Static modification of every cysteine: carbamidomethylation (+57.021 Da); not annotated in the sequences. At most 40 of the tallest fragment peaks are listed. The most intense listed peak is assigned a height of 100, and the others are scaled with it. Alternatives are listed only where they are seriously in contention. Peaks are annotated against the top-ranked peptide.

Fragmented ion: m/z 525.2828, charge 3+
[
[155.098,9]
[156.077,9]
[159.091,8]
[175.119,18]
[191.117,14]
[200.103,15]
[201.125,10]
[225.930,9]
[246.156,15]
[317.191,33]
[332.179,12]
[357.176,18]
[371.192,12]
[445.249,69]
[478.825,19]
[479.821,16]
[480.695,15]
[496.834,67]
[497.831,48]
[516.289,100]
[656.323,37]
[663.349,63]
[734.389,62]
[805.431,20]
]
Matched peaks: 175.12 is y1 | 200.10 is internal AQ | 246.16 is y2 | 317.19 is y3 | 332.18 is y6++ | 357.18 is internal DIQ | 371.19 is internal IQE | 445.25 is y4 | 516.29 is y5 | 656.32 is b6 | 663.35 is y6 | 734.39 is y7 | 805.43 is y8
Possible peptides:
- ADIQEVIAAFAQAAR, probability 99%
Calculated monoisotopic mass: 1572.8260 Da
Precursor mass error: +0.4 ppm
Matched intensity: 68%
Bond coverage: 9 of 14
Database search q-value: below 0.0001
Source protein: Probable oxidoreductase (PA0840, Q9I5A0)
Protein positions: 144-158
Species: Pseudomonas aeruginosa

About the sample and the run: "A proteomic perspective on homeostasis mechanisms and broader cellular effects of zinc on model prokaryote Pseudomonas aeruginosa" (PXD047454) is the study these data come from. Organism of origin: Pseudomonas aeruginosa PAO1. The sample: material: cells; medium: M9 minimal medium; time: 16 h (mid-log phase). Protein digestion was performed with trypsin. The instrument in this experiment was Q Exactive.